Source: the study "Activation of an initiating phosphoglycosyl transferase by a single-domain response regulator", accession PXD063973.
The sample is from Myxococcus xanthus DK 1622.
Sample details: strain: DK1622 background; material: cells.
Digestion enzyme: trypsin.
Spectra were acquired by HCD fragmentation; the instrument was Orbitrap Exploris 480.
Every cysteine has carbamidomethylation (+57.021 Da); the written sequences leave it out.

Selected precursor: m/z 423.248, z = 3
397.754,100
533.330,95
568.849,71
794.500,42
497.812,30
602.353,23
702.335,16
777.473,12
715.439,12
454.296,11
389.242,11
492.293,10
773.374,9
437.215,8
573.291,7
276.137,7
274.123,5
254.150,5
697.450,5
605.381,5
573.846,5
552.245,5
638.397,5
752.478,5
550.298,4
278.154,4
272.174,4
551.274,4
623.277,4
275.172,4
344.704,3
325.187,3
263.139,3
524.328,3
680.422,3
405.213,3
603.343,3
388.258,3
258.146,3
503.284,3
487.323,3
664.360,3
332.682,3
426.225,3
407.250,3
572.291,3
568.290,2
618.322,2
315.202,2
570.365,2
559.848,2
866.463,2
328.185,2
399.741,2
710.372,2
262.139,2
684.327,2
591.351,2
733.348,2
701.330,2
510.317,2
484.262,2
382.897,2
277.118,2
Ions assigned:
  272.174 y2+
  697.450 y6+
  794.500 y7+
  397.754 y7++
  454.296 y8++
  497.812 y9++
  533.330 y10++
  568.849 y11++
  274.123 b3+
  510.317 y4-NH3+
  680.422 y6-NH3+
  777.473 y7-NH3+
  389.242 y7-NH3++
  524.328 y10-H2O++
  559.848 y11-H2O++
Top hit: MAASIPGLVRPR
Reliability: near certain
Mods: none; Formula: C55H98N18O14S; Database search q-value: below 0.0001; Taxon: Myxococcus xanthus
Likely interfering peptide: MIDVLQK/2 at m/z 423.74, with y2+ 275.172, y3+ 388.258, y4+ 487.323, y5+ 602.353, y6+ 715.439